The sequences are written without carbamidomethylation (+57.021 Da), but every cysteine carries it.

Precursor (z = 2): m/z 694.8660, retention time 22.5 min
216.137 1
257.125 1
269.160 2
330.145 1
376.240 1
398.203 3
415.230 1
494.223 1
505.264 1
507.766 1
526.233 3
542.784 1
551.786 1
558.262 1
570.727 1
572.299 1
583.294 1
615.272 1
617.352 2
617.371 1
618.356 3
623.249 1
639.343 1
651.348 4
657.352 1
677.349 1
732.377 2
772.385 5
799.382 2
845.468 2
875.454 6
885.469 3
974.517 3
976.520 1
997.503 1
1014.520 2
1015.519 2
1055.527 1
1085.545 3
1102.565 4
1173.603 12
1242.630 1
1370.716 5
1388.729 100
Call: SKAQELDLEVEK (confident, 99%)
Mods: none
Chemical formula: C59H101N15O23
Monoisotopic mass: 1387.7195 Da
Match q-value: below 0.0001
Stretches of unproven order: V10-E11
Explained peaks: {"216.137": "b2", "269.160": "b3-H2O", "398.203": "b4-NH3", "415.230": "b4", "507.766": "b9^2+", "542.784": "y9-H2O^2+", "551.786": "y9^2+", "617.352": "y5", "639.343": "b6-H2O", "651.348": "y11^2+", "657.352": "b6", "732.377": "y6", "772.385": "b7", "845.468": "y7", "885.469": "b8", "974.517": "y8", "997.503": "b9-NH3", "1014.520": "b9", "1015.519": "b9 13C", "1085.545": "y9-NH3", "1102.565": "y9", "1173.603": "y10", "1242.630": "b11", "1388.729": "precursor"}

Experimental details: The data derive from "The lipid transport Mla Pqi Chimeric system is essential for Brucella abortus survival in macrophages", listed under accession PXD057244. The sample was prepared from Brucella abortus. The study characterises Mpc, a lipid transport complex with homology to the Mla and Pqi systems, in Brucella abortus, looking at its roles in envelope stress tolerance, macrophage survival and outer membrane vesicle lipid composition. This proteomics dataset is a Strep-tag pull-down of MpcA from a strain carrying chromosomal MpcA-StrepTag, used to identify its interaction partners. The sample: material: cell lysate; extract: Strep-tag affinity pull-down of MpcA (MagStrep XT beads). Proteins were subjected to digestion with trypsin. Data were collected on timsTOF Pro.